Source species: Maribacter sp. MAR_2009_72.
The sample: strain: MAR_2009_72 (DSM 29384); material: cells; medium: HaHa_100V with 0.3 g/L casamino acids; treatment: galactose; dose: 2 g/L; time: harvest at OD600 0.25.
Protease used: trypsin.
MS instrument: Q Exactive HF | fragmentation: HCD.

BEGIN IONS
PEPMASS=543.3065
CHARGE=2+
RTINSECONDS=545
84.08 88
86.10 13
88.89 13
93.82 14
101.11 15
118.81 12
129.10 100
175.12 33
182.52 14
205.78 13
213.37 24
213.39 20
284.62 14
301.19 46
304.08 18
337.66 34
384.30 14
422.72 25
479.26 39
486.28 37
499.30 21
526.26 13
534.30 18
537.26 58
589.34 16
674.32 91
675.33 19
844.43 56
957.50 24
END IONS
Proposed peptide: KLGIHSSSTR
Match probability: 99%
Chemical formula: C45H80N16O15; Intensity explained: 55%; Observed mass: 1084.598 Da; Stretches of unproven order: G3-I4, S6-T9
Peak labels:
mz,ion
674.32,y6
84.08,imm. K-NH3
537.26,y5
844.43,y8
479.26,y9²⁺
337.66,y6²⁺
175.12,y1
422.72,y8²⁺
957.50,y9
534.30,precursor-H2O²⁺
101.11,a1
86.10,imm. L/I